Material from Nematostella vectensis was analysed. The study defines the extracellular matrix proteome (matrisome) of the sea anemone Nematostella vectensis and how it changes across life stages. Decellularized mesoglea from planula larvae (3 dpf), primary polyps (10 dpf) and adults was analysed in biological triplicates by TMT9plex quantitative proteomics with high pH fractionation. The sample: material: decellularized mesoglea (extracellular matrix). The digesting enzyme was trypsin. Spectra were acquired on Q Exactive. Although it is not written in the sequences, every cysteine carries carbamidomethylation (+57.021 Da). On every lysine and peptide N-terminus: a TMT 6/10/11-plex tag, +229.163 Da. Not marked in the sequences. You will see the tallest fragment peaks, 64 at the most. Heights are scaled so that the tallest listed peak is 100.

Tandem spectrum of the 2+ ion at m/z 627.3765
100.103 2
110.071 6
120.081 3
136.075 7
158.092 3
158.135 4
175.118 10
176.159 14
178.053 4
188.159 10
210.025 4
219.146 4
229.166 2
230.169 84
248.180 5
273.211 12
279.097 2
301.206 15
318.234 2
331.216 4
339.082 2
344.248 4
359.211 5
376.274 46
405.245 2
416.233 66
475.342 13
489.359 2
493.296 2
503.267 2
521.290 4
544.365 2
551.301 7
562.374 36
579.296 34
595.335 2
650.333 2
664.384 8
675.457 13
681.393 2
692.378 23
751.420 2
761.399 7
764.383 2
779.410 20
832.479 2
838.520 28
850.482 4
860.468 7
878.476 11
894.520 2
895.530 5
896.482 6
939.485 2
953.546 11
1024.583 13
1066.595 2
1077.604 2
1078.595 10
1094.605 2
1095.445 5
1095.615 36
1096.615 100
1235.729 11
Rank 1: ADYISVK
Posterior probability: 0.99
PTMs: only the fixed ones
Precursor error: -3.9 ppm
Bond coverage: 6 of 6
Observed mass: 1252.738 Da
Fragment annotation:
mz,ion
136.075,Imm-Y
230.169,cleaved tag
273.211,a1
279.097,int DY
301.206,b1
376.274,y1
416.233,b2
475.342,y2
544.365,y3-18
551.301,a3
562.374,y3
579.296,b3
664.384,a4
675.457,y4
692.378,b4
751.420,a5
761.399,b5-18
779.410,b5
838.520,y5
850.482,a6
860.468,b6-18
878.476,b6
953.546,y6